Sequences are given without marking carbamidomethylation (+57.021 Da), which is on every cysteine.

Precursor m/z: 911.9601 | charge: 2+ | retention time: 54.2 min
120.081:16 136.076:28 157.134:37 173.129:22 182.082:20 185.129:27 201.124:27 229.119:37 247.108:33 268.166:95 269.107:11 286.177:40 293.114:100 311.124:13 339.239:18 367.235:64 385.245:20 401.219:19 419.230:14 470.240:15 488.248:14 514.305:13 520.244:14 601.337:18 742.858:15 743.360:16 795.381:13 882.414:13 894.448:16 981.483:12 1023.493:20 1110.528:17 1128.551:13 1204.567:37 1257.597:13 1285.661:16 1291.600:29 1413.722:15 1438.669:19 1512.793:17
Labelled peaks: immonium F at 120.081, immonium Y at 136.076, a2 at 157.134, TV-CO internal at 173.129, y1 at 182.082, b2 at 185.129, TV internal at 201.124, VE internal at 229.119, b3-H2O at 268.166, b3 at 286.177, y2-H2O at 293.114, y2 at 311.124, b4-H2O at 367.235, b4 at 385.245, b5-H2O at 514.305, y4-H2O at 520.244, b6-H2O at 601.337, y10 at 1204.567, b12 at 1285.661, y11 at 1291.600, b13 at 1413.722, y12 at 1438.669, b14 at 1512.793
Proposed sequence: AITVFSPDGHLFQVEY
Posterior probability: 99%
PTMs: none; Molecular formula: C86H123N19O25; Mass error: +6.5 ppm; Share of listed intensity explained: 73%; Measured neutral mass: 1821.906 Da; Residues whose order the peaks leave open: A1-I2, P7-F12

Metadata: In terms of species, the sample is from Homo sapiens. Fragmentation was carried out by HCD.